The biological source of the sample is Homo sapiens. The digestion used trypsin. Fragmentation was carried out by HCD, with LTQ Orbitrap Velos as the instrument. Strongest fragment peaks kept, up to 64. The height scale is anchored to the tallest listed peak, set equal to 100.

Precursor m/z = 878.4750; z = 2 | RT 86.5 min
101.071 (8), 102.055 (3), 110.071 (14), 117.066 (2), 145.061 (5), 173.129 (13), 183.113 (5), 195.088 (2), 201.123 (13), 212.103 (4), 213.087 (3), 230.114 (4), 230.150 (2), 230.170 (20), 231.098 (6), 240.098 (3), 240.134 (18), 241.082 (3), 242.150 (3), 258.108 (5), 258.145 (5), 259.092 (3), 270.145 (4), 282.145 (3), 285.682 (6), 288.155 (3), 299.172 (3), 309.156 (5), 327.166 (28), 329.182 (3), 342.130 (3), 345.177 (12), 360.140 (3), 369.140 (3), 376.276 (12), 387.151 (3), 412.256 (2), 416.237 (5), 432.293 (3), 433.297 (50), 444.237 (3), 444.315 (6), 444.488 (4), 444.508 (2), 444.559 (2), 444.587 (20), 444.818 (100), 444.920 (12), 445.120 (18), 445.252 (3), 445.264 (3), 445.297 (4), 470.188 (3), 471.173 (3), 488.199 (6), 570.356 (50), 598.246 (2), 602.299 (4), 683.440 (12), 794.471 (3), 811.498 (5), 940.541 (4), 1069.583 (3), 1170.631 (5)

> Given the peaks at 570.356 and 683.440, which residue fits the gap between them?
The gap amounts to 113.084; the matching residue is leucine or isoleucine (L/I) at residue mass 113.084.

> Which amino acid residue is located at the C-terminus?
It is lysine (K).

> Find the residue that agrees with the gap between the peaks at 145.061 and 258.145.
Measured gap 113.084 versus residue mass 113.084: a match to leucine or isoleucine (L/I).

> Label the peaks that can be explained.
Q immonium (101.071) | E immonium (102.055) | H immonium (110.071) | a2 (117.066) | b2 (145.061) | int SI-CO (173.129) | int SI-H2O (183.113) | int HG (195.088) | int SI (201.123) | int QT-H2O (212.103) | int TE-H2O (213.087) | int QT (230.114) | a3 (230.150) | whole tag (230.170) | int TE (231.098) | int EQ-H2O (240.098) | b3-H2O (240.134) | int EE-H2O (241.082) | int IQ (242.150) | int EQ (258.108) | b3 (258.145) | int EE (259.092) | int SIS-H2O (270.145) | int SIS (288.155) | b4-H2O (327.166) | int SIQ (329.182) | int TEE-H2O (342.130) | b4 (345.177) | int TEE (360.140) | int EEQ-H2O (369.140) | y1 (376.276) | int EEQ (387.151) | y2 (433.297) | int QTEE (488.199) | y3 (570.356) | y4 (683.440) | y5-NH3 (794.471) | y5 (811.498) | y6 (940.541) | y7 (1069.583) | y8 (1170.631)

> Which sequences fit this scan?
GSISIQTEEQIHGK[TMT6plex] (confident)

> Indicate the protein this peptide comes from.
Semenogelin-2 (SEMG2, Q02383), residues 372 to 385.

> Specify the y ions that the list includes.
y1, y2, y3, y4, y5, y6, y7 and y8.

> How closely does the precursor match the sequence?
Theoretical m/z 878.4756; mass error -0.6 ppm.